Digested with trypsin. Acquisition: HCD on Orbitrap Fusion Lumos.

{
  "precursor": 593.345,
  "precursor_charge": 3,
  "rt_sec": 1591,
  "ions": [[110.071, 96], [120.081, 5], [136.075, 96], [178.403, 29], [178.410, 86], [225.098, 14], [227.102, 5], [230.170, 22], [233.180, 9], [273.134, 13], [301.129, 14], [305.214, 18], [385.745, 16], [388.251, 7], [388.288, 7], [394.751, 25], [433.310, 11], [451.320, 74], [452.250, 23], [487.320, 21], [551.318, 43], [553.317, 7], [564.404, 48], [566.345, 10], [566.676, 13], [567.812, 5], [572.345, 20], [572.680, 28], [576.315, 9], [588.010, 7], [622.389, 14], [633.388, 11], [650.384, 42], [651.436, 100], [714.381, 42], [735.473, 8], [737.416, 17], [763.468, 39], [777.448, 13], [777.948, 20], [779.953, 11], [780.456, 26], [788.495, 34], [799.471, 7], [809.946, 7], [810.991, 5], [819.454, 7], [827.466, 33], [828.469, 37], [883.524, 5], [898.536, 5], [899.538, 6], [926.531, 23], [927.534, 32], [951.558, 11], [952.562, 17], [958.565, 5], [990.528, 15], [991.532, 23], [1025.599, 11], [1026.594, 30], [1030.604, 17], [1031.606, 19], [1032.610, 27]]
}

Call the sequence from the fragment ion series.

The 3+ precursor at m/z 593.345 corresponds to a neutral mass of 1777.013 Da.

y series, read from the C-terminus, beginning at water plus a proton (19.018):
y1 451.320: +432.302 = K(+304.21)
y2 564.404: +113.084 = L/I
y3 651.436: +87.032 = S
y4 788.495: +137.059 = H
y5 951.558: +163.063 = Y
Delta mass, final y ion to intact peptide (MH+): 826.46 = a stretch that the mass alone does not identify

b ladder, read from the N-terminal end, beginning with a proton (1.007):
b1 452.250: +451.243 = M(+15.99) with the terminal +304.21
b2 551.318: +99.068 = V
b3 714.381: +163.063 = Y
b4 827.466: +113.085 = L/I
b5 990.528: +163.062 = Y

We match the spectrum to (tmtpro)-M(ox)VYIYHSLK(tmtpro), calculated mass 1777.009 Da. These steps cannot tell L from I.

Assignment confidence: 99%
Fragment matches: y1 (451.320) | y2 (564.404) | y3 (651.436) | y4 (788.495) | y4++ (394.751) | y5 (951.558) | b1 (452.250) | b2 (551.318) | b3 (714.381) | b4 (827.466) | b5 (990.528) | y1-H2O (433.310) | y4-H2O++ (385.745) | b2-CH4SO (487.320) | b3-CH4SO (650.384) | b4-CH4SO (763.468) | b5-CH4SO (926.531) | a4 (799.471) | internal-HS (225.098) | internal-YH-CO (273.134) | internal-YH (301.129) | imm(H) (110.071) | imm(Y) (136.075) | intact tag (305.214)